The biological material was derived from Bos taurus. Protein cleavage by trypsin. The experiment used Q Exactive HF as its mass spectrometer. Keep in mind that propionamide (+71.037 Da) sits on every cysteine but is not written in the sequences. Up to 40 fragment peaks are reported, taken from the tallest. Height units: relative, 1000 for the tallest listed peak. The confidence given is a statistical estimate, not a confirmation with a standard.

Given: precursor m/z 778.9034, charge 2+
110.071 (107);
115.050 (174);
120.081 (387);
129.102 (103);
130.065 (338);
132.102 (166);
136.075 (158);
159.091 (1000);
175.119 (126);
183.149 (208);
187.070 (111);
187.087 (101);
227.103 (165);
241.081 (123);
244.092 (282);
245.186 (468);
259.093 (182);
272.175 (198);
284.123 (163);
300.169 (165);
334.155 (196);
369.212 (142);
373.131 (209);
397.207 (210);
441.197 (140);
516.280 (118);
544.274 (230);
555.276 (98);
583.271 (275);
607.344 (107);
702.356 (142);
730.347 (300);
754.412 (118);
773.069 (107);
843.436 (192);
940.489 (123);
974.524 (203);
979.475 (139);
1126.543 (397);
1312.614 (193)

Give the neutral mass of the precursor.
In daltons, 1555.792, from (m/z − 1.00728) × 2.

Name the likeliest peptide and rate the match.
GGEEPLPEGLFWLL
Confidence: 99%
Lower-ranked matches: nothing close

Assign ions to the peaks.
y1 at 132.102 | y2 at 245.186 | y8 at 974.524 | b2 at 115.050 | b3 at 244.092 | b4 at 373.131 | b6 at 583.271 | b10 at 979.475 | b11 at 1126.543 | b12 at 1312.614 | a6 at 555.276 | GE internal at 187.070 | EP internal at 227.103 | EE-H2O internal at 241.081 | EE internal at 259.093 | WL-CO internal at 272.175 | PEG internal at 284.123 | WL internal at 300.169 | FW internal at 334.155 | LPEG internal at 397.207 | PEGLF internal at 544.274 | PLPEGL internal at 607.344 | imm. F at 120.081 | imm. W at 159.091

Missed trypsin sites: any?
Count: 0.

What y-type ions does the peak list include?
y1, y2 and y8.

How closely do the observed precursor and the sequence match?
Theoretical m/z = 778.9034, thus error = 0.0 ppm.

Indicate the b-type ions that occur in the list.
b2, b3, b4, b6, b10, b11 and b12.